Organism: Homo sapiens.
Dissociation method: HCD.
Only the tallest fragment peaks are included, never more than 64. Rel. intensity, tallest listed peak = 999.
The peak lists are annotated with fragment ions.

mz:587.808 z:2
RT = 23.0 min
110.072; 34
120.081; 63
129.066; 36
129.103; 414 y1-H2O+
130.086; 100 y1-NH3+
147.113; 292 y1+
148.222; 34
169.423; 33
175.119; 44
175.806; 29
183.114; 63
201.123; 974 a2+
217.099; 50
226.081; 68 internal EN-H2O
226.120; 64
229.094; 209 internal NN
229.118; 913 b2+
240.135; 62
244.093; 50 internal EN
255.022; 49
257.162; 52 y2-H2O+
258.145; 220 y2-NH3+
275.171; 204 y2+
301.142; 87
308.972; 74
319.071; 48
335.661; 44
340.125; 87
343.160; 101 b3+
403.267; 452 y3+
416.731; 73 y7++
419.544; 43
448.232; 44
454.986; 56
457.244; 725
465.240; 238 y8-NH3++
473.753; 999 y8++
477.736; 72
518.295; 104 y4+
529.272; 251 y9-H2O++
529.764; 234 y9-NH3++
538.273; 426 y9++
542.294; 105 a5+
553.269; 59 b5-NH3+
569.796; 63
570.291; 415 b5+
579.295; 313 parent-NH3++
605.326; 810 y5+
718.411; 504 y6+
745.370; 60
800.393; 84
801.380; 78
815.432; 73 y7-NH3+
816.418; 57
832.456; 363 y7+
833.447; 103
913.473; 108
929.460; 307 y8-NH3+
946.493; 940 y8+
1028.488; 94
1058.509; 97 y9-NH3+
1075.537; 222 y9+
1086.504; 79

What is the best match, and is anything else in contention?
VENNLSDKQK
Match probability: 0.99

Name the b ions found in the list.
b2, b3 and b5.